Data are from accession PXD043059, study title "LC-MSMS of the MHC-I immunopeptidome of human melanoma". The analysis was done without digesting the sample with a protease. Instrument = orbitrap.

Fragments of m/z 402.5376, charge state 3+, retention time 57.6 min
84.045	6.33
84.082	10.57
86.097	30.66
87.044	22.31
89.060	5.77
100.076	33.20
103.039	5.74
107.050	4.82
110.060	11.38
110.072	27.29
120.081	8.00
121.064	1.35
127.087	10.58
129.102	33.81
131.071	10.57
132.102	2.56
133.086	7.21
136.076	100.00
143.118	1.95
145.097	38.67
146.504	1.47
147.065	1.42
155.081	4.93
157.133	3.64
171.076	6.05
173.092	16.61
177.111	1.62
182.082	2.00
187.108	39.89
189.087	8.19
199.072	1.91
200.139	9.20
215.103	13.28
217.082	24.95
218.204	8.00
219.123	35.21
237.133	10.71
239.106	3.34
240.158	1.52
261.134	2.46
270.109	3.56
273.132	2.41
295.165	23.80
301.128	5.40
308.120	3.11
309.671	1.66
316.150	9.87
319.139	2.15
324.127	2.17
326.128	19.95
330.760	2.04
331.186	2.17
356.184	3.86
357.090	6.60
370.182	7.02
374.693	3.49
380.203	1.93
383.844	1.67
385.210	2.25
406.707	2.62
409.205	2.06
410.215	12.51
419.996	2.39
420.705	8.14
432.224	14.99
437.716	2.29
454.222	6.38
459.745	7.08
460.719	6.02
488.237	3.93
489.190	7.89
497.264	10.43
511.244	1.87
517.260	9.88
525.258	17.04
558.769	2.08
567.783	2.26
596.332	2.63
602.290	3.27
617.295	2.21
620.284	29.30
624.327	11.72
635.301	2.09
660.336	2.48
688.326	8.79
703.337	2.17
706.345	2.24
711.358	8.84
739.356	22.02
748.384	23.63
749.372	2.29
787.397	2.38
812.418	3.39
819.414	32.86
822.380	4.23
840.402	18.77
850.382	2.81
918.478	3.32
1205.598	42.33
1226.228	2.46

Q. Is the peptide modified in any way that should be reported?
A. The answer is no.

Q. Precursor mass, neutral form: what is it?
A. First m/z − 1.00728, then × 3: 1204.591 Da.

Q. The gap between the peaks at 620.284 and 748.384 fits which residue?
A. The gap is 128.100, which matches lysine (K), residue mass 128.095.

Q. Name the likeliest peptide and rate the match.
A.
#1 ATDVAKGMHYL 0.99

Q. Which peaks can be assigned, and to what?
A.
84.08: immonium K-NH3
86.10: immonium L/I
110.07: immonium H
132.10: y1
136.08: immonium Y
145.10: a2
155.08: b2-H2O
173.09: b2
270.11: b3-H2O
295.17: y2
316.15: int. TDV
326.13: int. GMH
374.69: y6^2
410.22: y7^2
432.22: y3
454.22: int. KGMH
459.75: y8^2
489.19: int. GMHY
517.26: y9^2
558.77: y10-H2O^2
567.78: y10^2
620.28: y5
748.38: y6
819.41: y7
918.48: y8
1205.60: precursor

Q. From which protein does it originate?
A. Mitogen-activated protein kinase kinase kinase 20 (MAP3K20, Q9NYL2), residues 111 to 121.

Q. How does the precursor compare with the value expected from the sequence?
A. Theoretical m/z = 402.5376, thus error = -0.1 ppm.

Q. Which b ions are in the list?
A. b2.

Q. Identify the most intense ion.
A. The ion immonium Y accounts for m/z 136.076: the immonium ion of tyrosine.